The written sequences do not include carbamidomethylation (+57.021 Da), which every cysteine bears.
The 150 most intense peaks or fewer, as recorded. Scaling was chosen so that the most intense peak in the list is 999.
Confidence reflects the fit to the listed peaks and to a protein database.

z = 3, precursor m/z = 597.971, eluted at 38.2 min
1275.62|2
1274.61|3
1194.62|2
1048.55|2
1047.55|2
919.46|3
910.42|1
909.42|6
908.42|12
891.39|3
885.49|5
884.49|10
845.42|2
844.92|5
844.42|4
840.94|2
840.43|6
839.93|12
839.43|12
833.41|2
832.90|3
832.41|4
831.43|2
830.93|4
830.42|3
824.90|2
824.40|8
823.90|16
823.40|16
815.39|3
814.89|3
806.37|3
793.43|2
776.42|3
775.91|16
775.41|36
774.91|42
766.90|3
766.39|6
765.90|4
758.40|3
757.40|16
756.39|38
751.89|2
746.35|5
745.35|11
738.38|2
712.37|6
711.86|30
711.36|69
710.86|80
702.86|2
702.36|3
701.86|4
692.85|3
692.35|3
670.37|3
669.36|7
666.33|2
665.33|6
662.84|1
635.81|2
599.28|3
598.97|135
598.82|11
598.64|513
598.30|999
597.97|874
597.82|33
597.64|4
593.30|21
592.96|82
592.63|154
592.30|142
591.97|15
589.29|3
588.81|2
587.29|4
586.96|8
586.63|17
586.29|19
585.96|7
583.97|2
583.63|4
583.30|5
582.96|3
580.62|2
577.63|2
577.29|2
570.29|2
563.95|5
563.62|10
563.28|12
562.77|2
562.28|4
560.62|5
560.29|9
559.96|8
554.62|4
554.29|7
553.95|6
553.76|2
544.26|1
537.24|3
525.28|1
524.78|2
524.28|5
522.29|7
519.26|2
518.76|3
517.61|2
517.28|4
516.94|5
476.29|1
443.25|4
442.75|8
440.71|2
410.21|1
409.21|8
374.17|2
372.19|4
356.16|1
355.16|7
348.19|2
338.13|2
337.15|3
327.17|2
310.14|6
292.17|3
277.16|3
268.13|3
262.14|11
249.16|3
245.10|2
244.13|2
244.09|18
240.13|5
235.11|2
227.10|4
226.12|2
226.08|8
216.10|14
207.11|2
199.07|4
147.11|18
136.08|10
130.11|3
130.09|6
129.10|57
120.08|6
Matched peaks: 120.08 [imm(F)] | 129.10 [y1-H2O] | 130.09 [y1-NH3] | 130.11 [y1-H2O isotope] | 136.08 [imm(Y)] | 147.11 [y1] | 207.11 [int(SF-CO)] | 216.10 [a2] | 226.08 [b2-H2O] | 226.12 [b4-H2O 2+] | 227.10 [int(PE)] | 235.11 [int(SF)] | 244.09 [b2] | 244.13 [y2-H2O] | 245.10 [b2 isotope] | 262.14 [y2] | 292.17 [int(YK)] | 348.19 [int(SFL)] | 355.16 [b3-NH3] | 356.16 [b3-NH3 isotope] | 372.19 [b3] | 374.17 [int(PEF)] | 409.21 [y3] | 410.21 [y3 isotope] | 442.75 [y7 2+] | 443.25 [y7 2+ isotope] | 476.29 [int(KSFL)] | 516.94 [y12 3+] | 517.28 [y12 3+ isotope] | 517.61 [y12 3+ 2nd isotope] | 518.76 [b8 2+] | 519.26 [b8 2+ isotope] | 522.29 [y4] | 524.28 [y8 2+] | 524.78 [y8 2+ isotope] | 525.28 [y8 2+ 2nd isotope] | 537.24 [int(PEFY)] | 553.76 [b9-NH3 2+] | 559.96 [y13 3+] | 560.29 [y13 3+ isotope] | 560.62 [y13 3+ 2nd isotope] | 562.28 [b9 2+] | 562.77 [b9 2+ isotope] | 588.81 [y9-H2O 2+] | 591.97 [prec-H2O 3+] | 592.30 [prec-NH3 3+] | 592.63 [prec-NH3 3+ isotope] | 592.96 [prec-NH3 3+ 2nd isotope] | 593.30 [prec-NH3 3+ 3rd isotope] | 597.97 [prec 3+] | 598.30 [prec 3+ isotope] | 598.64 [prec 3+ 2nd isotope] | 598.97 [prec 3+ 3rd isotope] | 635.81 [b10 2+] | 665.33 [int(PEFYK)] | 666.33 [int(PEFYK) isotope] | 669.36 [y5] | 670.37 [y5 isotope] | 692.35 [b11 2+] | 692.85 [b11 2+ isotope] | 701.86 [y11-H2O 2+] | 702.36 [y11-H2O 2+ isotope] | 702.86 [y11-H2O 2+ 2nd isotope] | 710.86 [y11 2+] | 711.36 [y11 2+ isotope] | 711.86 [y11 2+ 2nd isotope] | 712.37 [y11 2+ 3rd isotope] | 738.38 [y6-H2O] | 745.35 [b6] | 746.35 [b6 isotope] | 756.39 [y6] | 757.40 [y6 isotope] | 758.40 [y6 2nd isotope] | 766.39 [y12-NH3 2+] | 766.90 [y12-NH3 2+ isotope] | 774.91 [y12 2+] | 775.41 [y12 2+ isotope] | 775.91 [y12 2+ 2nd isotope] | 776.42 [y12 2+ 3rd isotope] | 814.89 [b13-NH3 2+] | 815.39 [b13-NH3 2+ isotope] | 823.40 [b13 2+] | 823.90 [b13 2+ isotope] | 824.40 [b13 2+ 2nd isotope] | 824.90 [b13 2+ 3rd isotope] | 830.42 [y13-H2O 2+] | 830.93 [y13-H2O 2+ isotope] | 831.43 [y13-H2O 2+ 2nd isotope] | 839.43 [y13 2+] | 839.93 [y13 2+ isotope] | 840.43 [y13 2+ 2nd isotope] | 840.94 [y13 2+ 3rd isotope] | 884.49 [y7] | 885.49 [y7 isotope] | 891.39 [b7-NH3] | 908.42 [b7] | 909.42 [b7 isotope] | 910.42 [b7 2nd isotope] | 1047.55 [y8] | 1048.55 [y8 isotope] | 1194.62 [y9]
Peptide matches:
1) NEKPEFYKSFLFDK: near certain
Formula: C86H122N18O24 | Calculated mass: 1790.8879 Da | Share of listed intensity explained: 94% | Backbone bonds with an ion: 12 of 13

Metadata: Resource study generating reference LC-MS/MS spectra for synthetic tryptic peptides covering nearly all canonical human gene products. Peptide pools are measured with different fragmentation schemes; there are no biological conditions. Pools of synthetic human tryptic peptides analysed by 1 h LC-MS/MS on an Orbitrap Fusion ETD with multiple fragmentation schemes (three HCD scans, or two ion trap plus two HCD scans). Sample conditions: run type: standard. MS2 fragmentation method: HCD. Material: synthetic peptides.